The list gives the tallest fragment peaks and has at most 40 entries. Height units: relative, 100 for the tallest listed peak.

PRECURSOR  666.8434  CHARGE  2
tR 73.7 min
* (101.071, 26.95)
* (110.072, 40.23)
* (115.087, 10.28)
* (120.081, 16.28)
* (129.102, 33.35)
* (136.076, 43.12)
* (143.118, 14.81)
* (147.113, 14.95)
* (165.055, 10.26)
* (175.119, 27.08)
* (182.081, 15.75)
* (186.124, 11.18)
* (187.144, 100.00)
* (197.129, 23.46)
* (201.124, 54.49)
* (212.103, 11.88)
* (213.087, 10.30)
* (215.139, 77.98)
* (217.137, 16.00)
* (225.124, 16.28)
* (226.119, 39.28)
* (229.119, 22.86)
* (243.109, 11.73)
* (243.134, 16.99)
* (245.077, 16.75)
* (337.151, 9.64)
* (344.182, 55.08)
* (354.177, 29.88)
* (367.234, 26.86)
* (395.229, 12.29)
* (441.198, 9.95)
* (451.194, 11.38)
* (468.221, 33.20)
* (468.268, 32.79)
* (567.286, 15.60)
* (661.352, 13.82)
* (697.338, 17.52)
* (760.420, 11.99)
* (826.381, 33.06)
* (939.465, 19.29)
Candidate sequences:
1. TLEIQPQQNVY (35%)
2. none of these (65%)
Measured neutral mass: 1331.672 Da
Fragment assignments:
* (101.071, 26.95) "imm. Q"
* (110.072, 40.23) "unassigned"
* (115.087, 10.28) "unassigned"
* (120.081, 16.28) "unassigned"
* (129.102, 33.35) "unassigned"
* (136.076, 43.12) "imm. Y"
* (143.118, 14.81) "unassigned"
* (147.113, 14.95) "unassigned"
* (165.055, 10.26) "unassigned"
* (175.119, 27.08) "unassigned"
* (182.081, 15.75) "y1"
* (186.124, 11.18) "unassigned"
* (187.144, 100.00) "a2"
* (197.129, 23.46) "b2-H2O"
* (201.124, 54.49) "unassigned"
* (212.103, 11.88) "unassigned"
* (213.087, 10.30) "unassigned"
* (215.139, 77.98) "b2"
* (217.137, 16.00) "unassigned"
* (225.124, 16.28) "unassigned"
* (226.119, 39.28) "unassigned"
* (229.119, 22.86) "unassigned"
* (243.109, 11.73) "unassigned"
* (243.134, 16.99) "unassigned"
* (245.077, 16.75) "unassigned"
* (337.151, 9.64) "unassigned"
* (344.182, 55.08) "b3"
* (354.177, 29.88) "int. QPQ"
* (367.234, 26.86) "unassigned"
* (395.229, 12.29) "unassigned"
* (441.198, 9.95) "unassigned"
* (451.194, 11.38) "unassigned"
* (468.221, 33.20) "int. PQQN"
* (468.268, 32.79) "unassigned"
* (567.286, 15.60) "int. PQQNV"
* (661.352, 13.82) "unassigned"
* (697.338, 17.52) "unassigned"
* (760.420, 11.99) "unassigned"
* (826.381, 33.06) "unassigned"
* (939.465, 19.29) "unassigned"

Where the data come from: The sample material stems from Staphylococcus aureus. Conditions of this sample: strain: SA191REV (sequence type 239); material: cells; medium: LB. Protease: trypsin. Instrument for these spectra: Q Exactive HF.